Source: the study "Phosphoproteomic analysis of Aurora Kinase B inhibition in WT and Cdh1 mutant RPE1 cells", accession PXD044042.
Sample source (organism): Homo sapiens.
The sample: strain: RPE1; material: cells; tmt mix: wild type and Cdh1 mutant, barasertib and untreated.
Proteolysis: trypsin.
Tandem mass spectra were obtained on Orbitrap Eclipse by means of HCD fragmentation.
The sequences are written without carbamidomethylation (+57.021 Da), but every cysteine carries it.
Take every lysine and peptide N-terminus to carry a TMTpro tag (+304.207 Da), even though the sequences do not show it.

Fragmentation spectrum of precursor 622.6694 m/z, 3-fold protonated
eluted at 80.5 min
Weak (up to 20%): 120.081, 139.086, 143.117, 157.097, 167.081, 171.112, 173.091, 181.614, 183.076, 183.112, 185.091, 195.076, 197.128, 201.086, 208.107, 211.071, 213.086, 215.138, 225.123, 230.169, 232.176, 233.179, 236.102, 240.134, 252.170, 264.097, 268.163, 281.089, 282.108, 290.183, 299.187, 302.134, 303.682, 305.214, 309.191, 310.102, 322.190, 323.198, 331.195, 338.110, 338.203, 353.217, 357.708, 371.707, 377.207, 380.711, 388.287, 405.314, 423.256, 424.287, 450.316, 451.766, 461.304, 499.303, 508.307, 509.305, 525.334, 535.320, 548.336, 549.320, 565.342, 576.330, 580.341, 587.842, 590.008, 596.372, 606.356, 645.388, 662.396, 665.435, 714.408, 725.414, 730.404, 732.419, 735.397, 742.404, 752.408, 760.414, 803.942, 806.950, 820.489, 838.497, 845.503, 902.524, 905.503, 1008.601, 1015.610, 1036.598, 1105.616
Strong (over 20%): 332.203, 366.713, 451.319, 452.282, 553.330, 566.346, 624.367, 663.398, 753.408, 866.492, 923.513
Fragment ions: {"F immonium": 120.081, "internal LG-CO": 143.117, "internal LG": 171.112, "internal TA": 173.091, "internal AE-H2O": 183.076, "internal PD-CO": 185.091, "internal AE": 201.086, "internal PD": 213.086, "internal LS(+79.97)": 281.089, "internal TAE": 302.134, "tag ion": 305.214, "y3-H2O²⁺": 323.198, "y3²⁺": 332.203, "internal GLS(+79.97)": 338.110, "y4-H3PO4²⁺": 366.713, "y5-H3PO4²⁺": 423.256, "a1": 424.287, "y1": 451.319, "y6-H3PO4²⁺": 451.766, "b1": 452.282, "y7-H3PO4²⁺": 508.307, "a2": 525.334, "b2-H2O": 535.320, "y2-H2O": 548.336, "y2-NH3": 549.320, "b2": 553.330, "y2": 566.346, "precursor-H3PO4³⁺": 590.008, "a3": 596.372, "b3-H2O": 606.356, "b3": 624.367, "y3-H2O": 645.388, "y3": 663.398, "a4": 725.414, "y4-H3PO4": 732.419, "b4-H2O": 735.397, "b4": 753.408, "a5": 838.497, "y5-H3PO4": 845.503, "b5": 866.492, "y6-H3PO4": 902.524, "b6-H2O": 905.503, "b6": 923.513, "a7": 1008.601, "y7-H3PO4": 1015.610, "b7": 1036.598, "b8-H3PO4": 1105.616}
Rank 1: FTAELGLS(+79.97)PDK
Reliability: very strong
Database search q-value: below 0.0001; Protein's organism: Homo sapiens; Precursor neutral mass: 1864.986 Da; Residues whose order the peaks leave open: none